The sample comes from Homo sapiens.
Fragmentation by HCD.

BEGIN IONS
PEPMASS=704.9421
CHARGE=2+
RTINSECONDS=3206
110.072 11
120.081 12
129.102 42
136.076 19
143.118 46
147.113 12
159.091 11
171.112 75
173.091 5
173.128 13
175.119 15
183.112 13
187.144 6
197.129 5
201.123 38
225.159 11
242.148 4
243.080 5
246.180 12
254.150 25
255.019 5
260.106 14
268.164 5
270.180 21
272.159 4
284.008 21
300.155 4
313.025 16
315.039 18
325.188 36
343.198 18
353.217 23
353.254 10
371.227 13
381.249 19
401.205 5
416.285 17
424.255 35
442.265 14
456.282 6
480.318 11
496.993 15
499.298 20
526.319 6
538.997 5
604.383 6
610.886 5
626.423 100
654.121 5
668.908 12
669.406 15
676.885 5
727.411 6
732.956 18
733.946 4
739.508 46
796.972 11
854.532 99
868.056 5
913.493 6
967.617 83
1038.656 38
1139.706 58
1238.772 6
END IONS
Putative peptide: AVVTAIDIPLGLVK, confident, 99%
Mods: none; Theoretical neutral mass: 1407.8701 Da; Share of listed intensity explained: 70%; Protein: Zinc finger FYVE domain-containing protein 1 (ZFYVE1, Q9HBF4); Stretches of unproven order: A1-V2, P9-L10, G11-L12
Fragment ions:
* 129.10 = y1-H2O
* 143.12 = a2
* 147.11 = y1
* 171.11 = b2
* 173.09 = int. TA
* 173.13 = int. VT-CO
* 183.11 = int. VT-H2O
* 201.12 = int. VT
* 246.18 = y2
* 254.15 = int. VTA-H2O
* 268.16 = int. PLG
* 270.18 = b3
* 272.16 = int. VTA
* 300.16 = int. AID
* 353.22 = b4-H2O
* 371.23 = b4
* 381.25 = int. IPLG
* 401.21 = int. TAID
* 416.29 = y4
* 424.26 = b5-H2O
* 442.27 = b5
* 480.32 = int. PLGLV
* 610.89 = y12-H2O^2+
* 626.42 = y6
* 739.51 = y7
* 854.53 = y8
* 967.62 = y9
* 1038.66 = y10
* 1139.71 = y11
* 1238.77 = y12